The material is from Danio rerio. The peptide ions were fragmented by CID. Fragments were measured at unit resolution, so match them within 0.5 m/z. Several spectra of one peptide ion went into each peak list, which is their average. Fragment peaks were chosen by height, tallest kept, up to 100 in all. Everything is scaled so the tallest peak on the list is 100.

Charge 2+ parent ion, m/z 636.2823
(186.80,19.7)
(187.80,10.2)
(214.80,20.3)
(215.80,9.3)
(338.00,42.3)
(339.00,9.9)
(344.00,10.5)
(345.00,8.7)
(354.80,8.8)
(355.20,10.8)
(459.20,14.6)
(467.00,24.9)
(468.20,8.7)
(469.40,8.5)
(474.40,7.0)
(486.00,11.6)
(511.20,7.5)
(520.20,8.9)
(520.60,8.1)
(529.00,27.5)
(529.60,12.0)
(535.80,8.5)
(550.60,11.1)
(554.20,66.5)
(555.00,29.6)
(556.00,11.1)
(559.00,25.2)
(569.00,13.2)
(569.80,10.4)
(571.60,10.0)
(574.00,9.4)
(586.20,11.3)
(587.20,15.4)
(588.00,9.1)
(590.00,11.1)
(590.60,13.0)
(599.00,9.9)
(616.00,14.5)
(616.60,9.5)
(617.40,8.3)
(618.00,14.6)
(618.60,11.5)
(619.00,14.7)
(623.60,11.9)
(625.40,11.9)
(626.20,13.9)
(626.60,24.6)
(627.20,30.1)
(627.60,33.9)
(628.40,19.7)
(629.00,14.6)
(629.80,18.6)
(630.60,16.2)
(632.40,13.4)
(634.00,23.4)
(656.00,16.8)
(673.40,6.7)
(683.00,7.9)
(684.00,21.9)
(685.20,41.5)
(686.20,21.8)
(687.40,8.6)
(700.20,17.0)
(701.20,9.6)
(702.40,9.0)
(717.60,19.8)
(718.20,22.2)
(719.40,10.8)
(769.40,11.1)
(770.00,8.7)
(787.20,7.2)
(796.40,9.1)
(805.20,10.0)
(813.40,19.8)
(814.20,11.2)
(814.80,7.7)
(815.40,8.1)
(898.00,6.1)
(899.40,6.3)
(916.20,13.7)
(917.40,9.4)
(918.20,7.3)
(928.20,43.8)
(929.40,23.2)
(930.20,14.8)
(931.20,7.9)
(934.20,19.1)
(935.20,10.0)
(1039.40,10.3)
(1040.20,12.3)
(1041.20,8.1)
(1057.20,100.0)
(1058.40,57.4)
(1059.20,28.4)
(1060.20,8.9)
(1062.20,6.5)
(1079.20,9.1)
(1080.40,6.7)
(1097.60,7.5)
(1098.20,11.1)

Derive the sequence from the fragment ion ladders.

Given a precursor m/z of 636.2823 and a charge of 2+, the neutral mass equals 1270.550 Da.

y ions read from the C-terminal end; the starting point is water plus a proton (19.018):
y2 338.00: +318.98 = a gap that may be R + Y (this step gives no order)
y3 467.00: +129.00 = E
y4 554.20: +87.20 = S
y5 685.20: +131.00 = M
y7 928.20: +243.00 = a gap that may be D + K/Q, or E + N, or G + W, or R + S (this step gives no order)
y8 1057.20: +129.00 = E
What remains between the final y ion and the whole peptide (MH+)? 214.36 = a gap that may be D + V, or L/I + T (this step gives no order)

Here is the b series, read from the N-terminus and starting from a proton (1.007):
b2 214.80: +213.79 = a gap that may be D + V, or L/I + T (this step gives no order)
b3 344.00: +129.20 = E
b4 459.20: +115.20 = D
b5 587.20: +128.00 = K/Q
b6 718.20: +131.00 = M
b7 805.20: +87.00 = S
b8 934.20: +129.00 = E
Remainder from the last b ion to MH+ minus water: 319.35 = a gap that may be R + Y (this step gives no order)

Sequence with mass gaps: (213.79 Da)ED(K/Q)MSE(318.98 Da).

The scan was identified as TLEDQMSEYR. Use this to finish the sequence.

213.79: TL, 214.132 by calculation
318.98: YR, 319.164 by calculation
Total: 1270.550 Da calculated, 1270.550 Da from the precursor.

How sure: near certain, 99%
Explained peaks: b2 at 214.80; y2 at 338.00; b3 at 344.00; b4 at 459.20; y3 at 467.00; y4 at 554.20; b5-H2O at 569.00; b5 at 587.20; precursor-H2O 2+ at 627.60; y5 at 685.20; y5 isotope at 686.20; b6-H2O at 700.20; b6-H2O isotope at 701.20; b6 at 718.20; b7-H2O at 787.20; b7 at 805.20; b8-H2O at 916.20; y7 at 928.20; b8 at 934.20; b8 isotope at 935.20; y8 at 1057.20; b9-H2O at 1079.20